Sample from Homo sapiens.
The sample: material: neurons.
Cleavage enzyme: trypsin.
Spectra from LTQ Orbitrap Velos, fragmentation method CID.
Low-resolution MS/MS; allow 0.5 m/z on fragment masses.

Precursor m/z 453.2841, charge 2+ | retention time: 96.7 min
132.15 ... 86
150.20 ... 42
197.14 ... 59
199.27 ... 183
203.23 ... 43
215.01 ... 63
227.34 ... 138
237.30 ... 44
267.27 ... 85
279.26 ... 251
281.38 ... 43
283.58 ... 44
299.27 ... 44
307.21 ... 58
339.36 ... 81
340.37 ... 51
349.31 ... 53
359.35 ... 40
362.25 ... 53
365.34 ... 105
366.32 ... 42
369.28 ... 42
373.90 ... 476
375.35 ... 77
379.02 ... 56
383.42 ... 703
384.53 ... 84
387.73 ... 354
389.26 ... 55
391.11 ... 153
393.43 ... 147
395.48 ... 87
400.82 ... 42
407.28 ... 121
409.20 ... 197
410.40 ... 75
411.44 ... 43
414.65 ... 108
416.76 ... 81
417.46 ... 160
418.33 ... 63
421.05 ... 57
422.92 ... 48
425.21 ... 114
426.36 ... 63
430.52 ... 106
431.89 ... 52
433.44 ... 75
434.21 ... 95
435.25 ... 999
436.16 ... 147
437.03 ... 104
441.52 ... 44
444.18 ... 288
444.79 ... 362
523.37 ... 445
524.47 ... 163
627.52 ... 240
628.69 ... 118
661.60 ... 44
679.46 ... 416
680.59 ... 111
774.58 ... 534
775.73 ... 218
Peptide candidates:
1. IIRPFFL - 50%
2. LLRPFFL - 50%
Measured neutral mass: 904.554 Da
What each peak is for the leading candidate:
mz,ion
383.42,b3
774.58,b6
523.37,y4
679.46,y5
279.26,y2
627.52,b5
775.73,b6 iso1
199.27,a2
524.47,y4 iso1
227.34,b2
628.69,b5 iso1
680.59,y5 iso1
365.34,b3-18
132.15,y1
384.53,b3 iso1
426.36,y3